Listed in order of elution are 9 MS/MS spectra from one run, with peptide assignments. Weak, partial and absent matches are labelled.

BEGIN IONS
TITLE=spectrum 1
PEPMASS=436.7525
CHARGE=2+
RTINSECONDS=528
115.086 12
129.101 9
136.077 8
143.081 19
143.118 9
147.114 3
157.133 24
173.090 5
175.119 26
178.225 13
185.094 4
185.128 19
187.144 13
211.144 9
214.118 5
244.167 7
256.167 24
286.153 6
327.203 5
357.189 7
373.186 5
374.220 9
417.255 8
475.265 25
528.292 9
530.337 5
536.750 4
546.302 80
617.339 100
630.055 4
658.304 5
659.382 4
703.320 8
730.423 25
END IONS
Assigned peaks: 175.12 [y1], 374.22 [y3], 475.27 [y4], 546.30 [y5], 617.34 [y6], 730.42 [y7], 143.08 [b2], 256.17 [b3], 327.20 [b4], 286.15 [y2-NH3], 357.19 [y3-NH3], 528.29 [y5-H2O], 115.09 [a2], 157.13 [internal AL-CO], 185.13 [internal AL]
Sequence: AALAATAQR
Confidence in the match: very high, 98%

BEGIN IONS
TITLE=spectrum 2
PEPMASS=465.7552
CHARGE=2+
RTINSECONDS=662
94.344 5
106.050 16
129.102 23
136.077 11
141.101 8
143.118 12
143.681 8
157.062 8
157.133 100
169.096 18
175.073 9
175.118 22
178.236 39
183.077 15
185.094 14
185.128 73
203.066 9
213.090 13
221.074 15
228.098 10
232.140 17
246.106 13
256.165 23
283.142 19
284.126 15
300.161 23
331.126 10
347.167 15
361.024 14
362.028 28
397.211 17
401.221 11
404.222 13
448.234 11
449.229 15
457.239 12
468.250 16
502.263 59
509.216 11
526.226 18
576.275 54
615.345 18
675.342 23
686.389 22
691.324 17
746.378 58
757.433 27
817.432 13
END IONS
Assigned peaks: 175.12 [y1], 404.22 [y4], 675.34 [y7], 746.38 [y8], 185.13 [b2], 256.17 [b3], 300.16 [y3-NH3], 157.13 [a2], 457.24 [prec-NH3++]
Sequence: LAAEAASAAR
Confidence in the match: moderate, 70%
Competing matches: another sequence or form (very low, 30%)

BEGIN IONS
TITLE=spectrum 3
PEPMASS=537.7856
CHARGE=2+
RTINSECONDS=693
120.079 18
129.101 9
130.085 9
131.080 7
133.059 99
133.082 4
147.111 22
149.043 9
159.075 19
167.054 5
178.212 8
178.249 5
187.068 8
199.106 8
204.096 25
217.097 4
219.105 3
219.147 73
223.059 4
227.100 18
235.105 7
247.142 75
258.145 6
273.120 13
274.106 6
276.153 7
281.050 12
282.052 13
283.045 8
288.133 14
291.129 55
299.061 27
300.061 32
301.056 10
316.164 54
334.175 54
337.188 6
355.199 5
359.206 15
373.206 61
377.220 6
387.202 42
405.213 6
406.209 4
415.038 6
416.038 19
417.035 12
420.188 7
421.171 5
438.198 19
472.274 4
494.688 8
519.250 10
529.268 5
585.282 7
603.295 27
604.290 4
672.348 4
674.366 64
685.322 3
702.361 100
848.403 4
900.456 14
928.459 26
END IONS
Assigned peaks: 147.11 [y1], 276.15 [y2], 373.21 [y3], 472.27 [y4], 603.30 [b5], 702.36 [b6], 928.46 [b8], 129.10 [y1-H2O], 130.09 [y1-NH3], 258.15 [y2-H2O], 355.20 [y3-H2O], 672.35 [y6-H2O], 900.46 [y8-H2O], 585.28 [b5-H2O], 685.32 [b6-NH3], 674.37 [a6], 529.27 [prec-NH3++]
Sequence: RVEMSVPEK
Confidence in the match: moderate, 70%
Competing matches: another sequence or form (very low, 30%)

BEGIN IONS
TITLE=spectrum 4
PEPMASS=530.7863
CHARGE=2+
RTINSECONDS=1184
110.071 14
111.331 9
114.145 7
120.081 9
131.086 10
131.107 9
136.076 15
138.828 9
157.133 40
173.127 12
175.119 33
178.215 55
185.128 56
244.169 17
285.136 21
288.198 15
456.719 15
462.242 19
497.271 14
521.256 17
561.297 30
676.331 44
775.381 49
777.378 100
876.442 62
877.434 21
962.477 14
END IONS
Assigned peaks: 175.12 [y1], 561.30 [y5], 676.33 [y6], 777.38 [y7], 876.44 [y8], 185.13 [b2], 157.13 [a2]
Sequence: ALVTDVASER
Confidence in the match: high, 95%

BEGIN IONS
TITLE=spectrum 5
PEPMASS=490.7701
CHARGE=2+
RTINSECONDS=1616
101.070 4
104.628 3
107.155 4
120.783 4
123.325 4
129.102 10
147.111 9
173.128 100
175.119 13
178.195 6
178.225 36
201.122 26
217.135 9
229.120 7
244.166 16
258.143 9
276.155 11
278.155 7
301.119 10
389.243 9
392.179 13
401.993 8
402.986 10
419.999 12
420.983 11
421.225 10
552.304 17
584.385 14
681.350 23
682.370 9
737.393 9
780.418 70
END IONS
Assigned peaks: 147.11 [y1], 276.16 [y2], 389.24 [y3], 552.30 [y4], 681.35 [y5], 780.42 [y6], 201.12 [b2], 129.10 [y1-H2O], 258.14 [y2-H2O], 173.13 [a2], 229.12 [internal VE], 392.18 [internal VEY]
Sequence: TVVEYLEK
Confidence in the match: very high, 98%

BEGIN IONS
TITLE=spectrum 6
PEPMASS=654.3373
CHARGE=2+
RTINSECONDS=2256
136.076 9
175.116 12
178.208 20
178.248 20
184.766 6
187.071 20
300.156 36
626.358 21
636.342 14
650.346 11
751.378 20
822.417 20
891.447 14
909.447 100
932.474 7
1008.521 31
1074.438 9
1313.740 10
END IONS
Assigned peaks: 175.12 [y1], 751.38 [y7], 822.42 [y8], 909.45 [y9], 1008.52 [y10], 187.07 [b2], 300.16 [b3], 891.45 [y9-H2O]
Sequence: DALVSATSGMLSR
Confidence in the match: very high, 99%

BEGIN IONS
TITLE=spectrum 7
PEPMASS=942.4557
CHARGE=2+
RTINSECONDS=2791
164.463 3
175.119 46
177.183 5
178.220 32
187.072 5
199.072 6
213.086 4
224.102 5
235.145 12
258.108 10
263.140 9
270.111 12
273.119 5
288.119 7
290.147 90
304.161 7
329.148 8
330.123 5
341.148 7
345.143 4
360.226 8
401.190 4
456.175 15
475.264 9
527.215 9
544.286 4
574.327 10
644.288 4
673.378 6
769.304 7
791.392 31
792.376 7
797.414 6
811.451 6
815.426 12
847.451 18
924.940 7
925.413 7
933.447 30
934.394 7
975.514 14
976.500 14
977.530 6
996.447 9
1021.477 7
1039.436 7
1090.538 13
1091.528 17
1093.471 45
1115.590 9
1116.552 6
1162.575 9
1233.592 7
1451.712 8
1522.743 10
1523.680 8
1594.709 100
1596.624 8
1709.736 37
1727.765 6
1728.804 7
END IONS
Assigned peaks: nothing assigned
Sequence: unknown

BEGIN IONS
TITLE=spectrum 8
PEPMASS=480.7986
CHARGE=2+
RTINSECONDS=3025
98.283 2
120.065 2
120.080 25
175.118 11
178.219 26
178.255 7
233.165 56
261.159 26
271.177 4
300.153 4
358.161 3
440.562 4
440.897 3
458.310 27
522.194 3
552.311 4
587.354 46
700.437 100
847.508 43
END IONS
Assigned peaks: 175.12 [y1], 458.31 [y4], 587.35 [y5], 700.44 [y6], 847.51 [y7], 261.16 [b2], 271.18 [y2-NH3], 233.17 [a2], 120.08 [immonium F]
Sequence: IFLEGIIR
Confidence in the match: high, 95%

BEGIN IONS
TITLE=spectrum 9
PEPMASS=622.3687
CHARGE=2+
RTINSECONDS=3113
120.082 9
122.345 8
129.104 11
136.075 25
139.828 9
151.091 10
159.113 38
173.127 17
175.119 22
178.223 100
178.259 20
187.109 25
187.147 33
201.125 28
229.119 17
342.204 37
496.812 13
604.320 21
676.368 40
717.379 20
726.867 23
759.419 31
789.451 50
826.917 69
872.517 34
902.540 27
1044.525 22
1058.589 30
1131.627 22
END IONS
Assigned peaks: 175.12 [y1], 676.37 [y6], 789.45 [y7], 902.54 [y8], 229.12 [b2], 342.20 [b3], 201.13 [a2]
Sequence: IDLLLTAVTER
Confidence in the match: high, 95%

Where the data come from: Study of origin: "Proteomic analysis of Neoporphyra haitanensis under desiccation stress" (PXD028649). Sample organism: Pyropia haitanensis. The sample: material: thalli; treatment: hydrated (control). The proteins had been digested by trypsin. Instrument and fragmentation method: Orbitrap Fusion Lumos, HCD.